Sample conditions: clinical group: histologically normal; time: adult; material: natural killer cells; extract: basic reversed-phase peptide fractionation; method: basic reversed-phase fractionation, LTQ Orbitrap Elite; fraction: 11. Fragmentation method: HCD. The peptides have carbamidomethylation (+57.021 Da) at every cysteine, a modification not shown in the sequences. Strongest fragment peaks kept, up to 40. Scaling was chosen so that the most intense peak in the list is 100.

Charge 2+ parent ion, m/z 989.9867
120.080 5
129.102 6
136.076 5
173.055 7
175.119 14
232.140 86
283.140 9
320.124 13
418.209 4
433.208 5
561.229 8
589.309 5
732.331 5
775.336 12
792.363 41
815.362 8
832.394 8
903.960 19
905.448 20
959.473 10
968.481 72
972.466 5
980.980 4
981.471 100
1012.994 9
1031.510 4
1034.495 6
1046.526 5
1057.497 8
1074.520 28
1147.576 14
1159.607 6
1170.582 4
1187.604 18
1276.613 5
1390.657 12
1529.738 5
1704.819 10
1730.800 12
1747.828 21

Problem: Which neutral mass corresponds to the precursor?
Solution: The m/z less the proton mass (1.00728), all multiplied by 2, is 1977.959 Da.

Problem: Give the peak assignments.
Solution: parent-NH3(2+) 981.471, y2 232.140, y7 792.363, b8 1074.520, b14 1747.828, y8 905.448, y15(2+) 903.960, b9 1187.604, y1 175.119, y10 1147.576, b2 320.124, b14-NH3 1730.800, y12 1390.657, y7-NH3 775.336, internal PGQ 283.140, b8-NH3 1057.497, b6 832.394, internal PGQYD 561.229, b6-NH3 815.362, b1 173.055, y9 1034.495, a9 1159.607, y11 1276.613, immonium F 120.080, immonium Y 136.076, y13-NH3 1529.738, a8 1046.526, b3 433.208, b4 589.309, parent-H2O(2+) 980.980, b9-NH3 1170.582

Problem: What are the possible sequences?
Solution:
1) [Carbamyl]-EFLRNELEIPGQYDGR | 0.99

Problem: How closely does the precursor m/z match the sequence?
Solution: With a calculated m/z of 989.9845, the error comes to +2.2 ppm.

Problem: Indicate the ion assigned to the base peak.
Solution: You are looking at parent-NH3(2+) at m/z 981.471, which corresponds to the whole peptide after loss of ammonia.

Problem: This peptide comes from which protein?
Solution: DNA-dependent protein kinase catalytic subunit (PRKDC, P78527), residues 3693 to 3708.

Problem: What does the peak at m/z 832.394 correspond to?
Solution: The signal at m/z 832.394 corresponds to b6, namely the first 6 residues (EFLRNE), charge 1+.